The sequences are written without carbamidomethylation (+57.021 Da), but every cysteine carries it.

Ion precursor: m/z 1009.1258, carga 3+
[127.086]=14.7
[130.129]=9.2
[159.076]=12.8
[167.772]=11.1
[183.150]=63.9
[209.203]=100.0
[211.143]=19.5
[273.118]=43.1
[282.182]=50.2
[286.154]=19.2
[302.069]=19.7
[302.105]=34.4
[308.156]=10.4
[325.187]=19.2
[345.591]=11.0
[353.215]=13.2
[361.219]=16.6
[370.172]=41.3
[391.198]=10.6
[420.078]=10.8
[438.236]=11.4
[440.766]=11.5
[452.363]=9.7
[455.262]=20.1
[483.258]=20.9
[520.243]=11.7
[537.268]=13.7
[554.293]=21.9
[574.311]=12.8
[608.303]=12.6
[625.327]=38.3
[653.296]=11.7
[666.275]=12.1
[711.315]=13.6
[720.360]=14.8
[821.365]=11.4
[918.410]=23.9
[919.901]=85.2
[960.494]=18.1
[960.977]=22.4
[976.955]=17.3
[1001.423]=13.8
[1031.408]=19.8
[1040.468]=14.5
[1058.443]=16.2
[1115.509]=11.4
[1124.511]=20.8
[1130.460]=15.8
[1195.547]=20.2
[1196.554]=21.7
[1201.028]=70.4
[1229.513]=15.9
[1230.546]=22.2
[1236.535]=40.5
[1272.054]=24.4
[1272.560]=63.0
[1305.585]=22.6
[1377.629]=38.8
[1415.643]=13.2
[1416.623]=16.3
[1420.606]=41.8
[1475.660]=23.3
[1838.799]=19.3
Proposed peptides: {"SANPIAAGDINYPTGYN[Deamidated]GHAGSEFGSDVSR": 0.90}
PTMs: deamidation on N17; Formula: C129H189N37O48; Error: +2.3 ppm; Share of listed intensity explained: 52%; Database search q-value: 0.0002
Fragment annotation:
[127.086]=14.7 "?"
[130.129]=9.2 "?"
[159.076]=12.8 "b2"
[167.772]=11.1 "?"
[183.150]=63.9 "?"
[209.203]=100.0 "?"
[211.143]=19.5 "?"
[273.118]=43.1 "b3"
[282.182]=50.2 "internal-PIA"
[286.154]=19.2 "?"
[302.069]=19.7 "?"
[302.105]=34.4 "?"
[308.156]=10.4 "?"
[325.187]=19.2 "internal-NPI"
[345.591]=11.0 "?"
[353.215]=13.2 "internal-PIAA"
[361.219]=16.6 "y3"
[370.172]=41.3 "b4"
[391.198]=10.6 "internal-INY"
[420.078]=10.8 "?"
[438.236]=11.4 "?"
[440.766]=11.5 "?"
[452.363]=9.7 "?"
[455.262]=20.1 "a5"
[483.258]=20.9 "b5"
[520.243]=11.7 "?"
[537.268]=13.7 "b6-NH3"
[554.293]=21.9 "b6"
[574.311]=12.8 "?"
[608.303]=12.6 "b7-NH3"
[625.327]=38.3 "b7"
[653.296]=11.7 "y13++"
[666.275]=12.1 "?"
[711.315]=13.6 "?"
[720.360]=14.8 "?"
[821.365]=11.4 "?"
[918.410]=23.9 "?"
[919.901]=85.2 "y18++"
[960.494]=18.1 "?"
[960.977]=22.4 "?"
[976.955]=17.3 "?"
[1001.423]=13.8 "y19++"
[1031.408]=19.8 "?"
[1040.468]=14.5 "y10"
[1058.443]=16.2 "y20++"
[1115.509]=11.4 "?"
[1124.511]=20.8 "?"
[1130.460]=15.8 "?"
[1195.547]=20.2 "?"
[1196.554]=21.7 "?"
[1201.028]=70.4 "y23++"
[1229.513]=15.9 "?"
[1230.546]=22.2 "y12-H2O"
[1236.535]=40.5 "y24++"
[1272.054]=24.4 "y25++"
[1272.560]=63.0 "y25++ isotope"
[1305.585]=22.6 "y13"
[1377.629]=38.8 "?"
[1415.643]=13.2 "?"
[1416.623]=16.3 "?"
[1420.606]=41.8 "y14"
[1475.660]=23.3 "?"
[1838.799]=19.3 "y18"

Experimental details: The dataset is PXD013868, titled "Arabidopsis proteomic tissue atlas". Organism: Arabidopsis thaliana. Sample details: strain: Columbia-0; genotype: wild type. The proteins were cleaved with trypsin. Fragment spectra were generated by HCD and measured on Q Exactive HF.